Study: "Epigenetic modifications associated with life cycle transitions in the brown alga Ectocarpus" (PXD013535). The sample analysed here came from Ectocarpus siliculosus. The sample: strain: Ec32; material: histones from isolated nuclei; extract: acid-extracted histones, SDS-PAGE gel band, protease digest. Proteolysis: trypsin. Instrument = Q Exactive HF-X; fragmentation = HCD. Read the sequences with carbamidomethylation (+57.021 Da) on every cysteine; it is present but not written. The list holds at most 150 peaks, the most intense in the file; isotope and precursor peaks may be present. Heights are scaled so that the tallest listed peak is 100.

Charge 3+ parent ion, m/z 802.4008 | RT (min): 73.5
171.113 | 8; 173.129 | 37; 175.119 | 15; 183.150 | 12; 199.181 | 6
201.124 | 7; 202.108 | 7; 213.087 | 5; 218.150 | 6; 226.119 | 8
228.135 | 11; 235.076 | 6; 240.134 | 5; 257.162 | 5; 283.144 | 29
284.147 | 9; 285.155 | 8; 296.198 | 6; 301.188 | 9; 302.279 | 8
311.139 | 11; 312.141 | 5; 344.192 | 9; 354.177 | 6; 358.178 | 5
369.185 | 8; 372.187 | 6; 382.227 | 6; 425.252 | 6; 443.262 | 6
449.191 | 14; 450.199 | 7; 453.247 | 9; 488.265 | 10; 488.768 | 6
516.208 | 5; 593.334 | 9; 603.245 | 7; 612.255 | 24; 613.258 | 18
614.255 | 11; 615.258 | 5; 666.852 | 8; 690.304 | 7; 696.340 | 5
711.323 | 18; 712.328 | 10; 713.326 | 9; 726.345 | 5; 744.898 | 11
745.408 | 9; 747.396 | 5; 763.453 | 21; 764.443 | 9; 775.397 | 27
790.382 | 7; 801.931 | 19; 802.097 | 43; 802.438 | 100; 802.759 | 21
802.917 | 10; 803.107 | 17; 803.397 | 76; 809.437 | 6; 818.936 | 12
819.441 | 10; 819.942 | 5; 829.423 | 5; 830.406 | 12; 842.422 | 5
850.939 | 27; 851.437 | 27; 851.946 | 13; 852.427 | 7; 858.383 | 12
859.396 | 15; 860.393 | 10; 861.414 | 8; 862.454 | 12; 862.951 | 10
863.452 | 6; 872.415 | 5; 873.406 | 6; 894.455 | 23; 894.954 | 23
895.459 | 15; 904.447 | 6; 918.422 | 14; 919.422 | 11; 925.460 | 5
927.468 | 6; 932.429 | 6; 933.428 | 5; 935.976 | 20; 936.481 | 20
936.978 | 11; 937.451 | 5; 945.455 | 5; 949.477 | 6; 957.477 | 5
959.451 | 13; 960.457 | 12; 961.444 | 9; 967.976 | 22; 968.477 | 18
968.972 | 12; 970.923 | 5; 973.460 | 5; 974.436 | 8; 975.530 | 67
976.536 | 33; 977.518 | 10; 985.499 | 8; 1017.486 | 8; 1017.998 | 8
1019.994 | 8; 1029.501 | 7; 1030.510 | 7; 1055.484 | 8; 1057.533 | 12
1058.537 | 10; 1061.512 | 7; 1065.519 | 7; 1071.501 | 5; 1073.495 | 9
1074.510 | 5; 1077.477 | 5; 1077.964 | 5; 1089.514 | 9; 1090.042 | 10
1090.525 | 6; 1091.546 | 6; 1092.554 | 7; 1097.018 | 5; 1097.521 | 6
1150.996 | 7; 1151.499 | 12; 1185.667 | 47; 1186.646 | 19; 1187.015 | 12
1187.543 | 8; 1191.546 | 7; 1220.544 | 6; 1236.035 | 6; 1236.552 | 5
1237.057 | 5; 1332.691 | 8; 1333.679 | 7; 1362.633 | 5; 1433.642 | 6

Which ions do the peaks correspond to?
y2 +AK at 218.150 | y6 at 763.453 | y6++ at 382.227 | y8 +PD at 975.530 | y8++ at 488.265 | y10 +PL at 1185.667 | y10++ at 593.334 | y11 +M(ox) at 1332.691 | y11++ at 666.852 | y13++ +GV at 744.898 | y15++ +PD at 850.939 | y16++ +S at 894.455 | y17++ +M(ox) at 967.976 | b3 +GGL at 228.135 | b4 +G at 285.155 | b5 +S at 372.187 | b11 at 974.436 | b12 +V at 1073.495 | b13 +M(ox) at 1220.544 | b19++ at 973.460 | y2-NH3 at 201.124 | y15-CH4SO++ at 818.936 | y15-NH3++ at 842.422 | y16-CH4SO++ at 862.454 | y17-CH4SO++ at 935.976 | y17-NH3++ at 959.451 | b5-H2O at 354.177 | b6-H2O at 453.247 | b12-H2O at 1055.484 | a4 at 257.162 | a5 at 344.192 | int. M(ox)PL at 358.178 | y8++ isotope at 488.768 | y15-CH4SO++ isotope at 819.441 | y15-CH4SO++ 2nd isotope at 819.942 | y15++ isotope at 851.437 | y15++ 2nd isotope at 851.946 | y16-CH4SO++ isotope at 862.951 | y16-CH4SO++ 2nd isotope at 863.452 | y16++ isotope at 894.954 | y16++ 2nd isotope at 895.459 | y17-CH4SO++ isotope at 936.481 | y17-CH4SO++ 2nd isotope at 936.978 | y17++ isotope at 968.477 | y17++ 2nd isotope at 968.972 | y8 isotope at 976.536

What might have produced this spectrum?
* GGLGSVM(ox)SPDGVM(ox)PLPDFRELAK | 99%

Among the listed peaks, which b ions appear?
b3, b4, b5, b11, b12, b13 and b19.